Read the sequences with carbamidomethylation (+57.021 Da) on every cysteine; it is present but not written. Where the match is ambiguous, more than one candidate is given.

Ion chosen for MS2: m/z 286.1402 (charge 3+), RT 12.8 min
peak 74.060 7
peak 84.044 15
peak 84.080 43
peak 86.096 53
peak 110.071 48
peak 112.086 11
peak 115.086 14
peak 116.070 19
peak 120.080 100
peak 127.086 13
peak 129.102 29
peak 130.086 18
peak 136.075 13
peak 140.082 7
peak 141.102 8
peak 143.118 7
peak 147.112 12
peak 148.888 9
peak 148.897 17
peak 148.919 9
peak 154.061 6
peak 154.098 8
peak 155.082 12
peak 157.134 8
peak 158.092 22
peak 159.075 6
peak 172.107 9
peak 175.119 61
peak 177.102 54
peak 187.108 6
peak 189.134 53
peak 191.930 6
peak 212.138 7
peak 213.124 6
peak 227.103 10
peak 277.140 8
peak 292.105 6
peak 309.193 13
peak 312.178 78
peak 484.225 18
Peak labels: {"175.12": "y1 +R", "312.18": "y2 +H", "484.23": "y4 +GD", "158.09": "y1-NH3", "141.10": "a2", "110.07": "imm H", "112.09": "imm R-NH3", "120.08": "imm F"}
Proposed peptide: APGFGDHR
Match probability: 0.90
Mods: none
Calculated mass: 855.3987 Da
Share of listed intensity explained: 41%
Bonds covered: 3 of 7
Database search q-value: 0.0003
From protein: Heat shock protein HSP60 (HSP60, A0A125YNH2)
Residues: 300-307
Species: Toxoplasma gondii
Measured neutral mass: 855.399 Da
Residues whose order the peaks leave open: A1-F4, G5-D6

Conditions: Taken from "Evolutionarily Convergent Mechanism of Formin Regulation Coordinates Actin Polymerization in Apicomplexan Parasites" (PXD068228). Sample source (organism): Toxoplasma gondii ME49. Sample details: strain: ME49; extract: in-gel tryptic digest. The peptides result from digestion with trypsin. Mass spectrometer: Orbitrap Eclipse.